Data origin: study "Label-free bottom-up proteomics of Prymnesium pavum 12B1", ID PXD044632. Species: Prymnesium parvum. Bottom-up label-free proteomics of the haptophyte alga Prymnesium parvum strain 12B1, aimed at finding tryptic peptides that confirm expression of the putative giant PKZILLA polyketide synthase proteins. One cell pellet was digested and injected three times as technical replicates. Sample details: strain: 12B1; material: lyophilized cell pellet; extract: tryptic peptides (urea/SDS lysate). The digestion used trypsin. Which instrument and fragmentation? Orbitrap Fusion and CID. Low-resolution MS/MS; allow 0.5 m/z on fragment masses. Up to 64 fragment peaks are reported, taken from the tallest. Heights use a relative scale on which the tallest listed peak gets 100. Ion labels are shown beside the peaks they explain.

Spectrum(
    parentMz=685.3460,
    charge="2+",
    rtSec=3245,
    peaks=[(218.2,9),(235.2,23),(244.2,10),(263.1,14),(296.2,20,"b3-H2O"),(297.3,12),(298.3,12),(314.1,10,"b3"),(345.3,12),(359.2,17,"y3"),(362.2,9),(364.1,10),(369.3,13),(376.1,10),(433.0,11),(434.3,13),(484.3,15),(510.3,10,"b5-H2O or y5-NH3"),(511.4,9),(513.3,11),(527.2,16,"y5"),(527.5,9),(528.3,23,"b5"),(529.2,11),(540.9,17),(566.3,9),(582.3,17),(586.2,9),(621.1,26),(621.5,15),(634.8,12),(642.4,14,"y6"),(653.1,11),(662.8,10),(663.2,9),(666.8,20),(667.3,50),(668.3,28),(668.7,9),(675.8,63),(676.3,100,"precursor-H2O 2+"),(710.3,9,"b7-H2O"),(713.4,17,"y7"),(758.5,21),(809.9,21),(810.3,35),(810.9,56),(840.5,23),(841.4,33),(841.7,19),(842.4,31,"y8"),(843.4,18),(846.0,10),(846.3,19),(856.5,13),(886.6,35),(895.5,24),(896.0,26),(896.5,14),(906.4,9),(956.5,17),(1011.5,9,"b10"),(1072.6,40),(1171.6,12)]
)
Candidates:
1) ALETIEADPAPSR [very high, 99%]
Modifications: none
Chemical formula: C58H96N16O22
Theoretical neutral mass: 1368.6885 Da
Precursor error: -8.1 ppm
Bond coverage: 6 of 12
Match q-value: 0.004
Protein match: EF-hand domain-containing protein (AB1Y20_013991, A0AB34IEV2)
Position in protein: 2-14
Neutral mass: 1368.677 Da
Residues the ladder does not order: A1-E3, T4-I5, P9-A10, P11-R13